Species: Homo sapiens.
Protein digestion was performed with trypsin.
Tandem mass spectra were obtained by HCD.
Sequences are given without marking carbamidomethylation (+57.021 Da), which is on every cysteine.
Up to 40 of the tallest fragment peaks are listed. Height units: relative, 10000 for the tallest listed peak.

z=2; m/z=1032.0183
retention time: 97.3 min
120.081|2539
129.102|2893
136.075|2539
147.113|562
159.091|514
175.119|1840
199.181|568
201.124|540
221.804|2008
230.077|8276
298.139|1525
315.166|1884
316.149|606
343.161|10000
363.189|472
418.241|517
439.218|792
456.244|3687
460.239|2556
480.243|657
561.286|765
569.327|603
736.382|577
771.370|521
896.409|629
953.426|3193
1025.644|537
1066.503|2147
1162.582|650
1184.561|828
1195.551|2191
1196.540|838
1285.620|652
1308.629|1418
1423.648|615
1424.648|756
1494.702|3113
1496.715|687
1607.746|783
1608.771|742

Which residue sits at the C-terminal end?
Residue: arginine (R).

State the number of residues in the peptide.
Length: 19 residues.

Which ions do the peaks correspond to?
{"175.12": "y1 +R", "418.24": "y4 +GSV", "896.41": "y8", "953.43": "y9 +G", "1066.50": "y10 +L", "1195.55": "y11 +E", "1308.63": "y12 +I", "1423.65": "y13 +D", "1494.70": "y14 +A", "230.08": "b2 +DN", "343.16": "b3 +L", "456.24": "b4 +L", "569.33": "b5 +I", "439.22": "b4-NH3", "315.17": "a3", "120.08": "imm F", "1424.65": "y13 iso1"}

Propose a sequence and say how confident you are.
DNLLIADIELGCGNFGSVR (confidence 0.99)

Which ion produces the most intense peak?
Peak at m/z 343.161, assigned b3: the first 3 residues (DNL), charge 1+.

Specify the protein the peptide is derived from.
Tyrosine-protein kinase ZAP-70 (ZAP70, P43403), residues 335 to 353.

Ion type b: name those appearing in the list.
b2, b3, b4 and b5.